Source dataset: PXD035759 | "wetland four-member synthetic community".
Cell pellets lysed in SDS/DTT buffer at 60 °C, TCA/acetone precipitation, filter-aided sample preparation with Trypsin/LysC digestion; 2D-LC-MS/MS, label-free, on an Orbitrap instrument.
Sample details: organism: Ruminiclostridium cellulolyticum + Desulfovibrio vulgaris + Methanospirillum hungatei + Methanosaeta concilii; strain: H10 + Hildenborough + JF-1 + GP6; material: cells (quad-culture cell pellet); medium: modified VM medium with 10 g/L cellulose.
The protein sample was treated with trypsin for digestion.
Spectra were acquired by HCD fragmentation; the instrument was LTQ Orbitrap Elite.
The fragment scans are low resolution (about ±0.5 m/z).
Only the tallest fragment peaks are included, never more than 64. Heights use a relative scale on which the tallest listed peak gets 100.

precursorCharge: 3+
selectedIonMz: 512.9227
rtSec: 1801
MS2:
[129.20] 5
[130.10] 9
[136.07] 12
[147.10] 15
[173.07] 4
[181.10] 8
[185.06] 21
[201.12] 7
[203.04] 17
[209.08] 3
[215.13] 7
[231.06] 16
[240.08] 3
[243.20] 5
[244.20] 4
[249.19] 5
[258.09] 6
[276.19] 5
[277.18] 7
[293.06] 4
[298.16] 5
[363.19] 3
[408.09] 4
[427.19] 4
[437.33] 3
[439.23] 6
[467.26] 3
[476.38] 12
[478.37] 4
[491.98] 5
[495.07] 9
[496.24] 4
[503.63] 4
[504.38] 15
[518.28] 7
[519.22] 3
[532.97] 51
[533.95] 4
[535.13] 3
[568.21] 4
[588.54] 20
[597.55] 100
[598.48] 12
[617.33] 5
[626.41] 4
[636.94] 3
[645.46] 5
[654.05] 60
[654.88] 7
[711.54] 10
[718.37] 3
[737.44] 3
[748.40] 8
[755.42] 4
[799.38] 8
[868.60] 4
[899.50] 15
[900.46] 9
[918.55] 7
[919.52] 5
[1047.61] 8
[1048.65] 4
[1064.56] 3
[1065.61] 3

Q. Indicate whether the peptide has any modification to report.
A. No, none.

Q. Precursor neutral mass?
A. Computed: 1535.746 Da. Method: (m/z − 1.00728) × 3.

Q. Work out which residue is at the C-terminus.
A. Lysine (K).

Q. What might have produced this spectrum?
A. DDIEINRLEYEK (confidence 0.99)

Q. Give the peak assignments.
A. 130.10 y1-NH3, 136.07 Imm-Y, 147.10 y1, 203.04 a2, 231.06 b2, 276.19 y2, 439.23 y3, 476.38 y7++ or b8-H2O++, 532.97 y8++, 588.54 y9-H2O++, 597.55 y9++, 654.05 y10++, 711.54 y11++, 1047.61 y8-NH3, 1048.65 y8-NH3 isotope, 1064.56 y8

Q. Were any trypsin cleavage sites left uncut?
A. Yes, 1; the enzyme did not cut after R7.